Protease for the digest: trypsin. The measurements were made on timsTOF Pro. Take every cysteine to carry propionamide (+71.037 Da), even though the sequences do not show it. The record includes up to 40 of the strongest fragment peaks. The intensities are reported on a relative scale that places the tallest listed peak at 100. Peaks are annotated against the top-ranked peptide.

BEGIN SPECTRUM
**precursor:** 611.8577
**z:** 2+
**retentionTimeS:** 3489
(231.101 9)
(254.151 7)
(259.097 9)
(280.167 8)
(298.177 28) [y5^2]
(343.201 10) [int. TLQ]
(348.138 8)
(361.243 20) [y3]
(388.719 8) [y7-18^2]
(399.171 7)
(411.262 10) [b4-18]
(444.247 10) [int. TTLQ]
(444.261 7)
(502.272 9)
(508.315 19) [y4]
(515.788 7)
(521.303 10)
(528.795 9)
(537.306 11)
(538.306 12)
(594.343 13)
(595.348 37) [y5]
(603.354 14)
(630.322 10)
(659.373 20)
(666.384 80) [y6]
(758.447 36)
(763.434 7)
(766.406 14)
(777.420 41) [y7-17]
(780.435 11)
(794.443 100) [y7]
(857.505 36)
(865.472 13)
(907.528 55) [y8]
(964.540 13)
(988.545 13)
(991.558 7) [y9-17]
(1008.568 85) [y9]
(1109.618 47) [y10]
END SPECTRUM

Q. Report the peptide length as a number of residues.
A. A total of 11 residues.

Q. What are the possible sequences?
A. ITTLQASFLTK
Confidence in the match: confident, 99%

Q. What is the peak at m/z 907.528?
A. The peak at m/z 907.528 is assigned to y8, which represents the last 8 residues (LQASFLTK), charge 1+.